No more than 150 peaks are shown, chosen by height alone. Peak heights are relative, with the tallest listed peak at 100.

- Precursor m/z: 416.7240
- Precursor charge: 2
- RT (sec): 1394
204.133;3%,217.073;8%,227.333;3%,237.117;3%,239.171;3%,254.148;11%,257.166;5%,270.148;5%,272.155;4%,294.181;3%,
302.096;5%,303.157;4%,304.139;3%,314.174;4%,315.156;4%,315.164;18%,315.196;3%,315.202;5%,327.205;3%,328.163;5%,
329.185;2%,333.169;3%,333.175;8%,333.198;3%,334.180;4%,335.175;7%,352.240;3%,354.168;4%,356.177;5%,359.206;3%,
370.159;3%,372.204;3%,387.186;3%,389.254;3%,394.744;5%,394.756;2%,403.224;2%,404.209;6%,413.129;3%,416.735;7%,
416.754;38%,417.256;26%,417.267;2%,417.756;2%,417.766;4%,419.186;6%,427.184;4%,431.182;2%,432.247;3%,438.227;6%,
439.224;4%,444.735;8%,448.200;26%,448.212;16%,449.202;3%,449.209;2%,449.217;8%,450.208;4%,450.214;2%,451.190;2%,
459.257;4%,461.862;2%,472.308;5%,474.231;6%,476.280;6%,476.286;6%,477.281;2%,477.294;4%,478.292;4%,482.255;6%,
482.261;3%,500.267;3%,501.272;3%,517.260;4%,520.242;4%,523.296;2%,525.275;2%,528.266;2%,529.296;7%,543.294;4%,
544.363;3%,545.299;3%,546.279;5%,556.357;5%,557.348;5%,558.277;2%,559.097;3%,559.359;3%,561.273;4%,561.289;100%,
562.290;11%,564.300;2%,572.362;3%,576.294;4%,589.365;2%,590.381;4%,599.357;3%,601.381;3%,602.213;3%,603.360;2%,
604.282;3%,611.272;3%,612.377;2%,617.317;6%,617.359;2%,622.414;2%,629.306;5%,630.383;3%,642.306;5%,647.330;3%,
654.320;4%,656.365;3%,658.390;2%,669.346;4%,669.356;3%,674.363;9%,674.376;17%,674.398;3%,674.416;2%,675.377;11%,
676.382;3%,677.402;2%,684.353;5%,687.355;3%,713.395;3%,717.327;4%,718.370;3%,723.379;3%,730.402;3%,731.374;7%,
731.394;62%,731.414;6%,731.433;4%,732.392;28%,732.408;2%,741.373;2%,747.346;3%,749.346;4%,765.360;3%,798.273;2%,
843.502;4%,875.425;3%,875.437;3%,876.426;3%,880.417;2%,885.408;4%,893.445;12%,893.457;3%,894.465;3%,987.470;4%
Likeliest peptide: TGLIDEGK - 99%
PTMs: none
Chemical formula: C35H61N9O14
Theoretical neutral mass: 831.4338 Da
Cleavages seen: 6 of 7
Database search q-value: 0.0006
Protein's organism: Candidatus Lokiarchaeum
Neutral mass: 831.433 Da
Order taken from the database: G7-K8
What each peak is: 204.133 (y2), 254.148 (b3-H2O), 272.155 (b3), 302.096 (internal DEG), 315.164 (y3-H2O), 333.175 (y3), 431.182 (y4-NH3), 448.200 (y4), 449.202 (y4 13C), 482.261 (b5-H2O), 500.267 (b5), 561.289 (y5), 562.290 (y5 13C), 629.306 (b6), 656.365 (y6-H2O), 674.376 (y6), 675.377 (y6 13C), 676.382 (y6 13C2), 713.395 (y7-H2O), 731.394 (y7), 732.392 (y7 13C)

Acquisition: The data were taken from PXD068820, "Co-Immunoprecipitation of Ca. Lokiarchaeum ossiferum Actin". The biological material was derived from Candidatus Lokiarchaeum ossiferum. Sample details: material: formaldehyde-crosslinked cell lysate; treatment: IgG beads (control); extract: immunoprecipitation, on-bead digest. The proteins had been digested by trypsin. The mass spectrometer used for acquisition was timsTOF HT.